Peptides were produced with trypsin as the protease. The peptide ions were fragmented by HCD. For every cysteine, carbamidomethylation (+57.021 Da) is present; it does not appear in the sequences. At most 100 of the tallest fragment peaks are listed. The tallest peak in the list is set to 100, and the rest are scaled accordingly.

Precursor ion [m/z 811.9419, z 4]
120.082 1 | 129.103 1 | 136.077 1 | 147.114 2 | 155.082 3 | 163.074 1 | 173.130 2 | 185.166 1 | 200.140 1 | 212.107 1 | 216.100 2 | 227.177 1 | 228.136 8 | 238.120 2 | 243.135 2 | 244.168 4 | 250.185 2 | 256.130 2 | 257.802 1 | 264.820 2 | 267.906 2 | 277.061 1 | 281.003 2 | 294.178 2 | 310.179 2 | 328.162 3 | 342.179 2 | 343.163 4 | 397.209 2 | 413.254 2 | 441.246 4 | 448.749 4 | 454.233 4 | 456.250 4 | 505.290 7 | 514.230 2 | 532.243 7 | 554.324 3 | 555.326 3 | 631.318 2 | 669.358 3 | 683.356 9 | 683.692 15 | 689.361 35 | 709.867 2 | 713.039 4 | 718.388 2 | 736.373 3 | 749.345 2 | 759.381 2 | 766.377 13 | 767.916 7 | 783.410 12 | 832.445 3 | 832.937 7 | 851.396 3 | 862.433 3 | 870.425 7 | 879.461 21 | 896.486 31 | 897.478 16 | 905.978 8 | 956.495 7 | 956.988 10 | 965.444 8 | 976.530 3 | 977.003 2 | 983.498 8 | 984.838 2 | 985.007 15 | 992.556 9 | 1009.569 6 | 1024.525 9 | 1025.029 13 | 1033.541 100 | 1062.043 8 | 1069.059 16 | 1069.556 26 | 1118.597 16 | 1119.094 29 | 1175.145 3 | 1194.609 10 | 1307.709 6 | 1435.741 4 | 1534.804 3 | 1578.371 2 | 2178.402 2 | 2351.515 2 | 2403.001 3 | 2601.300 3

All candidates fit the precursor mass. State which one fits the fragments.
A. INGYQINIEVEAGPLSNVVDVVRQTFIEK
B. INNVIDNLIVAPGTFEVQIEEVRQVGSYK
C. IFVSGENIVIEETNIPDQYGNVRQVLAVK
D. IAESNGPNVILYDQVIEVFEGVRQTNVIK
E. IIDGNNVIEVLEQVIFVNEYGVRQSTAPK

Selected: B, INNVIDNLIVAPGTFEVQIEEVRQVGSYK. Looking at matched b and y ions, we get 3 for A, 28 for B, 1 for C, 3 for D and 4 for E.

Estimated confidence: firm, 99%
Fragment assignments: 120.08 is imm. F, 129.10 is y1-H2O, 136.08 is imm. Y, 147.11 is y1, 155.08 is internal PG, 200.14 is a2, 227.18 is internal LI, 228.14 is b2, 238.12 is internal PGT-H2O, 243.14 is internal IE, 256.13 is internal PGT, 310.18 is y2, 328.16 is internal NNV, 342.18 is b3, 343.16 is internal IDN, 397.21 is y3, 413.25 is a4, 441.25 is b4, 454.23 is y4, 456.25 is internal IDNL, 532.24 is internal PGTFE, 554.32 is b5, 669.36 is b6, 689.36 is y18^3, 709.87 is y12-NH3^2, 713.04 is y19^3, 718.39 is y12^2, 766.38 is b7-NH3, 767.92 is y13^2, 783.41 is b7, 832.45 is y14^2, 879.46 is b8-NH3, 896.49 is b8, 897.48 is y15-NH3^2, 905.98 is y15^2, 956.50 is y16^2, 985.01 is y17^2, 992.56 is b9-NH3, 1009.57 is b9, 1024.53 is y18-H2O^2, 1025.03 is y18-NH3^2, 1033.54 is y18^2, 1069.06 is y19^2, 1069.56 is y19^2 13C, 1118.60 is y20^2, 1119.09 is y20^2 13C, 1175.15 is y21^2, 1194.61 is y10, 1307.71 is y11, 1435.74 is y12, 1534.80 is y13